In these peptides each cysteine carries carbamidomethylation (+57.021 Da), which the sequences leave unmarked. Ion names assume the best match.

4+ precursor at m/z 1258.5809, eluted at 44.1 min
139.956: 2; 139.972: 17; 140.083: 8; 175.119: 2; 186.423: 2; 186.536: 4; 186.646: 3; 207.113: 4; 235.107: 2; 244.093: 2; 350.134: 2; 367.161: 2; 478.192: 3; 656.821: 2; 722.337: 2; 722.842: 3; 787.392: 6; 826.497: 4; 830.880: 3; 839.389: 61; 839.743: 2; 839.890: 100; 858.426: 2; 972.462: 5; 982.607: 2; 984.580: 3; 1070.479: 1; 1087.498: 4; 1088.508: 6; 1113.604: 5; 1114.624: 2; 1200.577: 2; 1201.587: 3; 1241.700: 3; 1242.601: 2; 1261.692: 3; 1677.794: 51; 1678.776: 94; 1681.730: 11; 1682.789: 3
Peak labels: none made
Possible identities: no peptide assigned
Precursor neutral mass: 5030.294 Da

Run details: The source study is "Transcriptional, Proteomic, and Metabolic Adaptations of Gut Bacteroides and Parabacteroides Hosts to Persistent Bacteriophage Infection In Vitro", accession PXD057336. Digestion of the proteins employed trypsin. Recorded with HCD fragmentation (instrument: Orbitrap Exploris 480).